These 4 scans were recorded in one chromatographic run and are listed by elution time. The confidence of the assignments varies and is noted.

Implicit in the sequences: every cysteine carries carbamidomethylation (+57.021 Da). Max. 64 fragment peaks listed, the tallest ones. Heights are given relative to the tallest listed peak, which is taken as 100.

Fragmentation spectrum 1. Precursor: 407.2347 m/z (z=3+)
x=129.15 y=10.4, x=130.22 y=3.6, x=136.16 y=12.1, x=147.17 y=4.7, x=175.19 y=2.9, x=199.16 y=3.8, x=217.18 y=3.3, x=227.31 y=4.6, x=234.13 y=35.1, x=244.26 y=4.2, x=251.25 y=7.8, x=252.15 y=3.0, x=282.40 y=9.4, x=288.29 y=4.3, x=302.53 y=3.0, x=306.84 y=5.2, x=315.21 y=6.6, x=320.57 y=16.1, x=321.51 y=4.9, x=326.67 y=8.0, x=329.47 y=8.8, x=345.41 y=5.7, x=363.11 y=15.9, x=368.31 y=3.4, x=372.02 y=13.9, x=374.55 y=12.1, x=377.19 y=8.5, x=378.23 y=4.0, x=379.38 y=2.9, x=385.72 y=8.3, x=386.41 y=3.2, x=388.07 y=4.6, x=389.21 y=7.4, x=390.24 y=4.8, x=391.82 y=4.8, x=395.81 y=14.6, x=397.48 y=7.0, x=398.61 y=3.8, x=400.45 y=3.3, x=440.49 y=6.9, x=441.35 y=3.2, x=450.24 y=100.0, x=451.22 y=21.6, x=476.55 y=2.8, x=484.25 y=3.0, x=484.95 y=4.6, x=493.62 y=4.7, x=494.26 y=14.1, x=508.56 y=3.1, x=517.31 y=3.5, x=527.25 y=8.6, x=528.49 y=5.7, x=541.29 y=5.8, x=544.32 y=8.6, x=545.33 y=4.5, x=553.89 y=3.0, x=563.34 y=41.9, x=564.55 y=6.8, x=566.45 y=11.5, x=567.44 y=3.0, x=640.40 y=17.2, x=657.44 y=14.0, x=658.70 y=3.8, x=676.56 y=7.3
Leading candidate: KKASELISESK, 99%
Matched intensity: 50% | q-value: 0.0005 | Protein match: Nebulin-related-anchoring protein (Nrap, Q80XB4) | Taxon: Mus musculus | Residues whose order the peaks leave open: K1-E5
Peak assignments:
m/z 129.15: y1-H2O or b2++
m/z 147.17: y1
m/z 234.13: y2
m/z 282.40: y5++
m/z 363.11: y3
m/z 385.72: b7++
m/z 450.24: y4
m/z 451.22: y4 13C
m/z 494.26: b9++
m/z 544.32: b5
m/z 563.34: y5
m/z 640.40: b6-NH3
m/z 657.44: b6

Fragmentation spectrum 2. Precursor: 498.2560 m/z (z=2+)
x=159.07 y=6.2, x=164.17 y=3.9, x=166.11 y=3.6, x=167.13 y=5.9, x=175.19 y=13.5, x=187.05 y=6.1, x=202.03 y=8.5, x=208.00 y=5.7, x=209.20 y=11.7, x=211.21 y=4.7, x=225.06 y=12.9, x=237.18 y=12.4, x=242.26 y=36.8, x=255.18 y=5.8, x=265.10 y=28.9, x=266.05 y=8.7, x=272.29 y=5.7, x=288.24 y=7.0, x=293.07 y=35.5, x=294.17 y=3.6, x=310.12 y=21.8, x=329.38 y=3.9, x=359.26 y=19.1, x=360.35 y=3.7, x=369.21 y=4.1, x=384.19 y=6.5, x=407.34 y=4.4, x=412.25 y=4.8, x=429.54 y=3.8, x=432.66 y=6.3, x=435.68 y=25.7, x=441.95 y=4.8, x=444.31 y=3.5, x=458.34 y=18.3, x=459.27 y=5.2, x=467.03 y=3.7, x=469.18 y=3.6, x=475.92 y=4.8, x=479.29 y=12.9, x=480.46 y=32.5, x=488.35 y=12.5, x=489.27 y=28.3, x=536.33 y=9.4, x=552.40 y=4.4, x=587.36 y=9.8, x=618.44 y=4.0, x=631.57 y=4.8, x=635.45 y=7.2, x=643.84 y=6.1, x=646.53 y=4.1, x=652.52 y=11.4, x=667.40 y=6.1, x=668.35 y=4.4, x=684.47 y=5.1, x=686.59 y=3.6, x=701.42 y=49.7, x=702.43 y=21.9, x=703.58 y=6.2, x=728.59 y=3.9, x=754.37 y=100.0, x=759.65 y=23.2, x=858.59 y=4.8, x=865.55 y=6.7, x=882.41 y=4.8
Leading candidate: LQSDLEYK, 75% or other, 25%
Peak assignments:
m/z 225.06: b2-NH3
m/z 242.26: b2
m/z 293.07: y2-NH3
m/z 310.12: y2
m/z 329.38: b3
m/z 444.31: b4
m/z 489.27: precursor-H2O++
m/z 552.40: y4
m/z 667.40: y5
m/z 754.37: y6
m/z 882.41: y7

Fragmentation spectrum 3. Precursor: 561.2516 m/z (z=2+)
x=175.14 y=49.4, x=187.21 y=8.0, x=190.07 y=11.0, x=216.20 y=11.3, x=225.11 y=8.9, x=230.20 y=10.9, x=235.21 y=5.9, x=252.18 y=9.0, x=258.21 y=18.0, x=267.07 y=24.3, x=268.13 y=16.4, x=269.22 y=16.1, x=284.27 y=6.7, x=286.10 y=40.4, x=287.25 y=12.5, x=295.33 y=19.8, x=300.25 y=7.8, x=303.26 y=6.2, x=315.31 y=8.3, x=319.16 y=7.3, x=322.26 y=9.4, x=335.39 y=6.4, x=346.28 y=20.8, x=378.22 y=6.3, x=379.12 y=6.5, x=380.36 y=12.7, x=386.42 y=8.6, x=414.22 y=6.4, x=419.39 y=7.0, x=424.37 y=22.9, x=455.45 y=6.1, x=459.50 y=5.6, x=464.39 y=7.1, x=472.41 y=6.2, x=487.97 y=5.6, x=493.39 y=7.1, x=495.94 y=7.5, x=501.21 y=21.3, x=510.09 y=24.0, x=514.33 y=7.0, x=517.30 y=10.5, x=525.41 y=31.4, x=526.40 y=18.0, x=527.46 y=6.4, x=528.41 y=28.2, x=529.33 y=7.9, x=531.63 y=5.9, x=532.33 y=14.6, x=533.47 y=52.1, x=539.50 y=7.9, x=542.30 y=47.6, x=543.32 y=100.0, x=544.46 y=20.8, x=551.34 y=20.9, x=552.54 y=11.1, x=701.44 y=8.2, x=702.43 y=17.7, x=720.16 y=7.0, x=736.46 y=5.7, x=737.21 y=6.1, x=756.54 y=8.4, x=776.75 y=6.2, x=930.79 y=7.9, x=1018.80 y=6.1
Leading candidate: not identified

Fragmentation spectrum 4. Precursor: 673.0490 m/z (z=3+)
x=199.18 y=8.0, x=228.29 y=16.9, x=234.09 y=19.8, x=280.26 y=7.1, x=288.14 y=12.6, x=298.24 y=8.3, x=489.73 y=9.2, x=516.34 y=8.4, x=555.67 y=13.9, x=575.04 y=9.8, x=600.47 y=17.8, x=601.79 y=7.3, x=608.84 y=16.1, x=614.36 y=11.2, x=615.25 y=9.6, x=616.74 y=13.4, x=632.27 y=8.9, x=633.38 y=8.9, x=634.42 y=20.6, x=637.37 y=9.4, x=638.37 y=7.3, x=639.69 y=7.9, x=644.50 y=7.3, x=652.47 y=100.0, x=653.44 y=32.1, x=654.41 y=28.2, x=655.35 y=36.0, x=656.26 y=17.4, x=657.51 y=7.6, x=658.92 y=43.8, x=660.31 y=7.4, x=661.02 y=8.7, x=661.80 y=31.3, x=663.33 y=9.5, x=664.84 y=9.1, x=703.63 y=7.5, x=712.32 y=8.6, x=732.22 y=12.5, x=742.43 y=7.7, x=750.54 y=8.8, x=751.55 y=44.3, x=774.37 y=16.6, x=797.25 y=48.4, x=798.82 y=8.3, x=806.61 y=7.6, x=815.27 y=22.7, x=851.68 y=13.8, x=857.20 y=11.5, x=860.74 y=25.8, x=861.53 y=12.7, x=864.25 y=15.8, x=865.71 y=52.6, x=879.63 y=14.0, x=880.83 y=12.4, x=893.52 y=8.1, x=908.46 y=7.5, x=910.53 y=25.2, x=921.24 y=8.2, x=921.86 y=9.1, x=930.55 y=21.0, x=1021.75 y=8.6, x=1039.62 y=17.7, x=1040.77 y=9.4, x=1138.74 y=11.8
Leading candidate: TPVQEEIIEVKVPAVHTK, 99%
Matched intensity: 32% | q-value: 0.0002 | Protein match: Titin (Ttn, A2ASS6) | Taxon: Mus musculus | Residues whose order the peaks leave open: Q4-I8, P13-K18
Peak assignments:
m/z 199.18: b2
m/z 280.26: b3-H2O
m/z 298.24: b3
m/z 639.69: y17+++
m/z 652.47: y6
m/z 653.44: y6 13C
m/z 732.22: y13++ or b13++
m/z 751.55: y7
m/z 851.68: y15-H2O++
m/z 860.74: y15++
m/z 879.63: y8
m/z 893.52: b8-NH3
m/z 910.53: b8
m/z 1039.62: b9
m/z 1040.77: b9 13C
m/z 1138.74: b10

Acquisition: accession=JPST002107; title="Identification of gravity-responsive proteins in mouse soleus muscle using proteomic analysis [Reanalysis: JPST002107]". The biological material was derived from Mus musculus. Cleaved with trypsin. The spectra come from LTQ Orbitrap Elite, and fragmentation was by CID. The fragment scans are low resolution (about ±0.5 m/z).